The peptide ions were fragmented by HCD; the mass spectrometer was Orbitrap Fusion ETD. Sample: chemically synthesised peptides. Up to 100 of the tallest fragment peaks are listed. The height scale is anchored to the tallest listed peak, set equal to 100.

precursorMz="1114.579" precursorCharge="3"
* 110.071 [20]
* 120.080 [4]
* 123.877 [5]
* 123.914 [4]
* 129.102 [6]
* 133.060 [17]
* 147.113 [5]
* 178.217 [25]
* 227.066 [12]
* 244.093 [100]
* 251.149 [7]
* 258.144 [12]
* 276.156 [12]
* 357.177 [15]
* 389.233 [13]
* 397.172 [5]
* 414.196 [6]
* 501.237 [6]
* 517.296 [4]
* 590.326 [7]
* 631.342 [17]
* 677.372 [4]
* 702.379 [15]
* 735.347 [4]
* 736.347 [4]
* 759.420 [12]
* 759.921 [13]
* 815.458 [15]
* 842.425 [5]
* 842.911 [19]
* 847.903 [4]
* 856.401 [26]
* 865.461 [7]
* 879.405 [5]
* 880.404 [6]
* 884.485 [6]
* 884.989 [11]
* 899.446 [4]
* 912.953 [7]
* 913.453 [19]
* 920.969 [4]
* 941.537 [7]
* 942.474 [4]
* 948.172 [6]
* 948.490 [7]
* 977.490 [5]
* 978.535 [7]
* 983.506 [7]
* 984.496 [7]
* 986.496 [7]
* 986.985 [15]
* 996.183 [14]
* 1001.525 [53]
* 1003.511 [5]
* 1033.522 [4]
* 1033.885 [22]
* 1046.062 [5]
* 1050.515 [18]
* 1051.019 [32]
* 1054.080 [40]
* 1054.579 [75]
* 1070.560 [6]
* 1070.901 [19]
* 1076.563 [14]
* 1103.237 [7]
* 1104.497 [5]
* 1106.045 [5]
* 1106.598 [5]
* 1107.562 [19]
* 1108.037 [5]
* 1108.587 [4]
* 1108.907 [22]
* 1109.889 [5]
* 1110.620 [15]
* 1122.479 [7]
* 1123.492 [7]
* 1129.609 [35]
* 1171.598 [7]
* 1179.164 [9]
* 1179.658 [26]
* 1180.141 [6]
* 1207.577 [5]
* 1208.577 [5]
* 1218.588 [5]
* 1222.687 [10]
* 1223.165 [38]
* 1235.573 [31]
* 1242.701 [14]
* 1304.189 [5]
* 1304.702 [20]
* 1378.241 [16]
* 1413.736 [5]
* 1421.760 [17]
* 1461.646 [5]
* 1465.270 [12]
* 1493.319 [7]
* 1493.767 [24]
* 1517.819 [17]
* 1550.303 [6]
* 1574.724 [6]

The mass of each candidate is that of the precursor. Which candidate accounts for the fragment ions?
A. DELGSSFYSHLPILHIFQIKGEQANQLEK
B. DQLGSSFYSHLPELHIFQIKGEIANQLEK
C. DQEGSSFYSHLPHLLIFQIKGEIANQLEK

B - DQLGSSFYSHLPELHIFQIKGEIANQLEK. Matched b and y ion counts: 8 for A, 31 for B and 18 for C.

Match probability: 99%
Ion assignments:
- 110.07: Imm-H
- 120.08: Imm-F
- 129.10: y1-H2O
- 147.11: y1
- 227.07: b2-NH3
- 244.09: b2
- 251.15: internal HL
- 258.14: y2-H2O
- 276.16: y2
- 357.18: b3
- 389.23: y3
- 397.17: b4-NH3
- 414.20: b4
- 501.24: b5
- 517.30: y4
- 590.33: internal PELHI
- 631.34: y5
- 677.37: y12-NH3++
- 702.38: y6
- 735.35: b7
- 759.42: y13++
- 759.92: y13++ isotope
- 815.46: y7
- 847.90: b15-NH3++
- 856.40: b15++
- 880.40: b8-H2O
- 884.49: y15++
- 884.99: y15++ isotope
- 912.95: b16++
- 977.49: b17-H2O++
- 983.51: y9-H2O
- 984.50: y9-NH3
- 986.50: b17++
- 986.99: b17++ isotope
- 1001.53: y9
- 1050.52: b18++
- 1051.02: b18++ isotope
- 1054.08: y18++
- 1054.58: y18++ isotope
- 1104.50: b10-H2O
- 1108.59: p-H2O+++
- 1108.91: p-NH3+++
- 1110.62: y19++
- 1122.48: b10
- 1123.49: b10 isotope
- 1129.61: y10
- 1179.16: y20++
- 1207.58: a11
- 1208.58: a11 isotope
- 1222.69: y21++
- 1235.57: b11
- 1242.70: y11
- 1304.19: y22++
- 1461.65: b13
- 1517.82: y13
- 1574.72: b14